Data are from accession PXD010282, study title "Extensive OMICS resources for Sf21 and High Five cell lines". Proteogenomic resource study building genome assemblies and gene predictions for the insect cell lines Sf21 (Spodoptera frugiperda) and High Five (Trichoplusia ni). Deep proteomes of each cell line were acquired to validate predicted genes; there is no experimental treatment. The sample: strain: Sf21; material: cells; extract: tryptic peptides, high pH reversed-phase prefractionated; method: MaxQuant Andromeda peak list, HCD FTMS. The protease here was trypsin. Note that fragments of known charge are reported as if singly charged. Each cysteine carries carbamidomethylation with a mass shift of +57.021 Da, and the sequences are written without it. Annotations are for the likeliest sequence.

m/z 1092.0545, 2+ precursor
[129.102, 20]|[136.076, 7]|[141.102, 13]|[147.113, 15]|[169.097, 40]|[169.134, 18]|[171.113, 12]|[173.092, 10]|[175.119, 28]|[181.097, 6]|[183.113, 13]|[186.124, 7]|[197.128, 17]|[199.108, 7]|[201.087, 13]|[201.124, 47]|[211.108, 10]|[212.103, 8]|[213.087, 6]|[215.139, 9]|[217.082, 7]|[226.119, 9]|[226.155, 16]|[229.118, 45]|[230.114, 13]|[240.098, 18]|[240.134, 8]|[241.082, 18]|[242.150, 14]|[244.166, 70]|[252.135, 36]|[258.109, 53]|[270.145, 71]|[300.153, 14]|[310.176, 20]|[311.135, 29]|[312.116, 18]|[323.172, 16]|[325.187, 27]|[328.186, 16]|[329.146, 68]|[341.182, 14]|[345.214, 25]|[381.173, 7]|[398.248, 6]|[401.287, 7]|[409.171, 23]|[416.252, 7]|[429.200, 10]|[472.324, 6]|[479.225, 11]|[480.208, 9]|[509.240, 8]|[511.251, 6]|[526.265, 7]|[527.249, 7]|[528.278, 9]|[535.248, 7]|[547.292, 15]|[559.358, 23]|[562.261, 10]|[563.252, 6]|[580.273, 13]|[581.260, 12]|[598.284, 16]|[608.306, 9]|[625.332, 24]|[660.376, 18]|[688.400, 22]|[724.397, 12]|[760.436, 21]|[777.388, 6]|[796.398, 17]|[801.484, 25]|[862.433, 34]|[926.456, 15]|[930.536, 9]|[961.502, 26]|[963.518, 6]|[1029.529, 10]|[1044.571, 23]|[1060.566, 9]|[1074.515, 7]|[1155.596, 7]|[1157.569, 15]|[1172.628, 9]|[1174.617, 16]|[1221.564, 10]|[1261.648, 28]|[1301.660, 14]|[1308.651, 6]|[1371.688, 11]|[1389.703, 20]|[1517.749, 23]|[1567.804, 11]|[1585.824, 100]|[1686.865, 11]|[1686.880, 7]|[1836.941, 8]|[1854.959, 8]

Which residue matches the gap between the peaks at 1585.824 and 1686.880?
The two peaks differ by 101.056; this matches threonine (T), residue mass 101.048.

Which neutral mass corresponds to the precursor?
(m/z − 1.00728) × 2 = 2182.094 Da.

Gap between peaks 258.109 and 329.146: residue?
The separation is 71.037, consistent with alanine (A) at residue mass 71.037.

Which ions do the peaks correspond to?
1585.824: y15
270.145: int PAT
244.166: y2
329.146: b3
258.109: b2
201.124: int DI-CO
229.118: int DI
169.097: int AP
252.135: int PAT-H2O
862.433: y8
311.135: b3-H2O
1261.648: y12
325.187: int PVQ
961.502: y9
345.214: y3
625.332: int PVQSNV
409.171: b4-NH3
129.102: y1-H2O
1389.703: y13
312.116: b3-NH3
240.098: b2-H2O
241.082: b2-NH3
169.134: int PV-CO
660.376: y6
197.128: int PV
598.284: b6
1174.617: y11
328.186: y3-NH3
226.155: y2-H2O
547.292: y5
147.113: y1
341.182: int APAT
230.114: a2
141.102: int AP-CO
580.273: b6-H2O
201.087: int EA
581.260: b6-NH3
171.113: int TP-CO
479.225: b5-H2O
1371.688: y13-H2O
1567.804: y15-H2O
173.092: int AT
1060.566: y10
480.208: b5-NH3
1836.941: y18-H2O
240.134: int APA
1854.959: y18
526.265: int PVQSN
199.108: int TP
416.252: y4
1686.880: y16
181.097: int TP-H2O

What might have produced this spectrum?
QEAPATPVQSNVVSDIMATPK - high

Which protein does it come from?
Ecotropic viral integration site 5 ortholog isoform X1 (LOC118262603, A0A9R0EF62, Spodoptera frugiperda), residues 604 to 624; number of other genes with the same peptide: 1.